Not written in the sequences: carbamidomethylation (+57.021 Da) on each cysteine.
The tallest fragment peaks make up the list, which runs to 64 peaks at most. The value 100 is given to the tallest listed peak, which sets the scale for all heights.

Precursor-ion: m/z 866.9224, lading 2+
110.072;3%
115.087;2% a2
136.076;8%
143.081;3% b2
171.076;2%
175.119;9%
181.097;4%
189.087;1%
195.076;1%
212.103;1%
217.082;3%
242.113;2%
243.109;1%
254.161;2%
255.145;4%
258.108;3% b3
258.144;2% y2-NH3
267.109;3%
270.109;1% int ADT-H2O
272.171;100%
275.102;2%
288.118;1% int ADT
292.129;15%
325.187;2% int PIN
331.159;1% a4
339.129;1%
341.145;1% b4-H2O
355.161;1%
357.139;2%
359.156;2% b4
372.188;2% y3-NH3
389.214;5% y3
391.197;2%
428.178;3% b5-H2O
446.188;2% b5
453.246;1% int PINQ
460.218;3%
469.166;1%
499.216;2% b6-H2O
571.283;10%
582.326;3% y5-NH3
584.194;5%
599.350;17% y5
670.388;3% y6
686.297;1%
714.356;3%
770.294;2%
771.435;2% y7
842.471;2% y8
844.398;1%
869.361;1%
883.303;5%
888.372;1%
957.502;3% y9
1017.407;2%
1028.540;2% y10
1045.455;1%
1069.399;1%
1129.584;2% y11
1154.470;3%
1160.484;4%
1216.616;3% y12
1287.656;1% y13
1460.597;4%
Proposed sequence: AADTSASTADATAPINQK, 0.99
Molecular formula: C70H117N21O30
Intensity explained: 25%
Bonds covered: 13 of 17
Order not shown by the fragments: P14-I15, N16-K18

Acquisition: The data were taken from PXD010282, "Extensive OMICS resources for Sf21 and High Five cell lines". Species listed for the study: Spodoptera frugiperda and Trichoplusia ni. Experimental condition: strain: Sf21; material: cells; extract: tryptic peptides, high pH reversed-phase prefractionated; method: MaxQuant Andromeda peak list, HCD FTMS. The sample was digested using trypsin. Multiply charged fragments may be listed at their singly charged m/z, since the data were charge-deconvoluted.